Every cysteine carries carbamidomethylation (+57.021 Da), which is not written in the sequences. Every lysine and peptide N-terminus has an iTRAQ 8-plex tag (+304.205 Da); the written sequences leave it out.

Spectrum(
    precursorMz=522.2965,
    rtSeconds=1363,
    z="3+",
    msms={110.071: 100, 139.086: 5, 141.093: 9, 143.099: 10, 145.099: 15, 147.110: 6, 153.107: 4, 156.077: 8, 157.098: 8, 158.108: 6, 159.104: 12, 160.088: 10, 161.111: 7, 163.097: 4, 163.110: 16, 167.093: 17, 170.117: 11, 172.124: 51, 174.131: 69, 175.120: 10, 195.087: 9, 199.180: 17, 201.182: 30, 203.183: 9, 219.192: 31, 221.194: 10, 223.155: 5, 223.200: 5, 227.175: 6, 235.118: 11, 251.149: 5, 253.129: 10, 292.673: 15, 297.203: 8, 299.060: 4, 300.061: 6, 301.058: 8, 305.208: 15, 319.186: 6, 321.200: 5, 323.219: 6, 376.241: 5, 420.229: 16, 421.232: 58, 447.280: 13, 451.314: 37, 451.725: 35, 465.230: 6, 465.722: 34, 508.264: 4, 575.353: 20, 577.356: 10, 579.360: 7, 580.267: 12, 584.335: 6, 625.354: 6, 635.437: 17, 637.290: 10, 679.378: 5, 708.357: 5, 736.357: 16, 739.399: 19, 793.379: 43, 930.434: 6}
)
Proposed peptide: CDGVGHIAK
Assignment confidence: 99%
Other possibilities: none found
Modified residues: only the fixed ones; Formula: C53[13C]14H113N19[15N]2O19S; Calculated monoisotopic mass: 1563.8653 Da; Protein match: Putative E3 ubiquitin ligase (C7M84_008052, A0A3R7SSU7); Location: 65-73; Species: Penaeus vannamei; Precursor neutral mass: 1563.868 Da
Matched peaks: 110.07 = Imm-H, 451.31 = y1+, 465.72 = b6++, 580.27 = b2+, 635.44 = y3+, 637.29 = b3+, 708.36 = a4+, 736.36 = b4+, 793.38 = b5+, 930.43 = b6+

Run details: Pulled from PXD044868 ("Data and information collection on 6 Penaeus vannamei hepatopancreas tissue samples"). The sample comes from Penaeus vannamei. Experimental condition: material: hepatopancreas; treatment: white spot syndrome virus infection; time: 12 h post infection. The enzyme used for digestion was trypsin. What were the spectra measured on? Q Exactive HF.